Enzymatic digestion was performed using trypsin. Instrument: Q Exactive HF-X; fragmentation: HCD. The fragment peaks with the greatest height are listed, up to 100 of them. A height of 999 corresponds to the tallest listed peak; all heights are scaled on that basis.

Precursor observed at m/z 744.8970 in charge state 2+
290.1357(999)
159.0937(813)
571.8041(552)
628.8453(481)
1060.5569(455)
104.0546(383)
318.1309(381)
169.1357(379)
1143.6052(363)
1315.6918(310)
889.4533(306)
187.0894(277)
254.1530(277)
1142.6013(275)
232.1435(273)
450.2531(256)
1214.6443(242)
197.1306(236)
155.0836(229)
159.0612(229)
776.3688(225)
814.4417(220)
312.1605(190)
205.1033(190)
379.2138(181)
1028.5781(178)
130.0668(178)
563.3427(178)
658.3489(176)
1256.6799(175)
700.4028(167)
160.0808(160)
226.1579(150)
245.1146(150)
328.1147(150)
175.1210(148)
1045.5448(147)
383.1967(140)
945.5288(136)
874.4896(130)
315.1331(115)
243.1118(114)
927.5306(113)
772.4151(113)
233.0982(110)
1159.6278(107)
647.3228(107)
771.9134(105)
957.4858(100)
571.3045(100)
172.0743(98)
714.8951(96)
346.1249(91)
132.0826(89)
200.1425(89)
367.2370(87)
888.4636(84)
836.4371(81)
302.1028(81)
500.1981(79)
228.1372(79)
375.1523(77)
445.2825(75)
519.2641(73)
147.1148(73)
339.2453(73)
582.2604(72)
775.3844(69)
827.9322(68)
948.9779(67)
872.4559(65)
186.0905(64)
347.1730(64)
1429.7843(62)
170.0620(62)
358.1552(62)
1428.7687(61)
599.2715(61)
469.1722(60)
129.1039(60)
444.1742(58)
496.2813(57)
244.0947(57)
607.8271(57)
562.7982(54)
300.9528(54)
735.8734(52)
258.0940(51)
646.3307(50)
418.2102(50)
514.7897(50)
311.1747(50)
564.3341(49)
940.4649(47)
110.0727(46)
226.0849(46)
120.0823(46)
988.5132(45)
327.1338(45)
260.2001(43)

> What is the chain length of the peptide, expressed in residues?
14 residues in total.

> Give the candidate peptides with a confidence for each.
1. MTPVDAMNALNALK	0.90

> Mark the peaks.
ion	m/z
y1	147.1148
y2	260.2001
y4	445.2825
y8	874.4896
y9	945.5288
y10	1060.5569
y11	1159.6278
y12	1256.6799
y12^2	628.8453
b2	233.0982
y1-18	129.1039
y11-17	1142.6013
y11-17^2	571.8041
a2	205.1033
int PVD	312.1605
int PVDA	383.1967
immonium M	104.0546
Likely co-fragmented peptide: MWGNAENLTADTLNHLAGFR (3+, m/z 744.37): y1 175.1210, b2 318.1309, b3 375.1523, y3 379.2138, y4 450.2531, y7 814.4417, y8 927.5306, y9 1028.5781, y10 1143.6052, y11 1214.6443, y12 1315.6918, y13 1428.7687